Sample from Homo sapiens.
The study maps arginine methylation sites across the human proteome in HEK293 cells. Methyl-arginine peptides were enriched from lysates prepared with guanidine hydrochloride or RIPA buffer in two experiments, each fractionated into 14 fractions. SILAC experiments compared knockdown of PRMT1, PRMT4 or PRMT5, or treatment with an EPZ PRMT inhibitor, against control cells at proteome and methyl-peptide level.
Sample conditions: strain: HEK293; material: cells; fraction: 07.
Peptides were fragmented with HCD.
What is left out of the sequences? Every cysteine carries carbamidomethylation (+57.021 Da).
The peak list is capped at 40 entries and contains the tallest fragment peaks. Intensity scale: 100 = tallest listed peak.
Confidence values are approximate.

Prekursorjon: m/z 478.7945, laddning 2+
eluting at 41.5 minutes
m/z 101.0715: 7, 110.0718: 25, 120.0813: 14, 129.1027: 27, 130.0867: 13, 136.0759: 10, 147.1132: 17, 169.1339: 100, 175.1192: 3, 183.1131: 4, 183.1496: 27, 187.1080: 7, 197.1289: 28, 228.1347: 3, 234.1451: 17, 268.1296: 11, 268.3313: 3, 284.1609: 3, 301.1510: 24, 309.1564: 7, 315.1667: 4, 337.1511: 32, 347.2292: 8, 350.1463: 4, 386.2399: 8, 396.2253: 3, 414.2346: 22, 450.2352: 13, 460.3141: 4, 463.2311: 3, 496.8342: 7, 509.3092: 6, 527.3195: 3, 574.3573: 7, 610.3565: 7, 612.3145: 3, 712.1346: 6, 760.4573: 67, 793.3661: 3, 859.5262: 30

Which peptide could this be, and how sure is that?
PVSVNLLSK (confidence 99%)

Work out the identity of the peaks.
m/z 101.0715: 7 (?), 110.0718: 25 (?), 120.0813: 14 (?), 129.1027: 27 (y1-H2O), 130.0867: 13 (y1-NH3), 136.0759: 10 (?), 147.1132: 17 (y1), 169.1339: 100 (a2), 175.1192: 3 (?), 183.1131: 4 (?), 183.1496: 27 (?), 187.1080: 7 (internal-VS), 197.1289: 28 (b2), 228.1347: 3 (internal-NL), 234.1451: 17 (y2), 268.1296: 11 (?), 268.3313: 3 (?), 284.1609: 3 (b3), 301.1510: 24 (internal-SVN), 309.1564: 7 (?), 315.1667: 4 (?), 337.1511: 32 (?), 347.2292: 8 (y3), 350.1463: 4 (?), 386.2399: 8 (?), 396.2253: 3 (?), 414.2346: 22 (internal-SVNL), 450.2352: 13 (?), 460.3141: 4 (y4), 463.2311: 3 (?), 496.8342: 7 (?), 509.3092: 6 (?), 527.3195: 3 (?), 574.3573: 7 (y5), 610.3565: 7 (b6), 612.3145: 3 (?), 712.1346: 6 (?), 760.4573: 67 (y7), 793.3661: 3 (?), 859.5262: 30 (y8)

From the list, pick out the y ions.
y1, y2, y3, y4, y5, y7 and y8.

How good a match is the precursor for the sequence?
A theoretical m/z of 478.7924 puts the error at +4.4 ppm.

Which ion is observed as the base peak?
Identity of m/z 169.1339: a2 - the first 2 residues (PV), charge 1+, minus CO.

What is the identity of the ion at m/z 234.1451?
m/z 234.1451 is due to y2, that is, the last 2 residues (SK), charge 1+.